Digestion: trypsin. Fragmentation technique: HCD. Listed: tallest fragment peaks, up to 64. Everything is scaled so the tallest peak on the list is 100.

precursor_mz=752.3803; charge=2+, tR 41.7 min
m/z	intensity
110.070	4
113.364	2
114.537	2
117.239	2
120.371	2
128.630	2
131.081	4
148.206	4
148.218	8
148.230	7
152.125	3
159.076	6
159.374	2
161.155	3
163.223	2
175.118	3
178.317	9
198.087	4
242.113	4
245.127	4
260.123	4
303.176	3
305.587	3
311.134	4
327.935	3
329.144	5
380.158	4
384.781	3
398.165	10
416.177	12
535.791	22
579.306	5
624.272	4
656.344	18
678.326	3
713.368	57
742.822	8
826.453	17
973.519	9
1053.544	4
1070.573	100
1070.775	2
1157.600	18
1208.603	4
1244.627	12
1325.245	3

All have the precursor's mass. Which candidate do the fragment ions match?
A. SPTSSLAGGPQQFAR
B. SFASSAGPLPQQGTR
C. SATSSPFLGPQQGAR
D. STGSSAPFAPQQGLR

C
Matched ions (b and y): 1 for A, 1 for B, 13 for C and 1 for D.

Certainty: 99%
Peaks accounted for:
  1070.573 y10
  713.368 y7
  535.791 y10++
  1157.600 y11
  656.344 y6
  826.453 y8
  1244.627 y12
  416.177 b5-H2O
  973.519 y9
  159.076 b2
  329.144 b4-H2O
  579.306 y11++
  245.127 int. PF
  260.123 b3
  131.081 a2
  1053.544 y10-NH3
  242.113 b3-H2O
  303.176 y3
  175.118 y1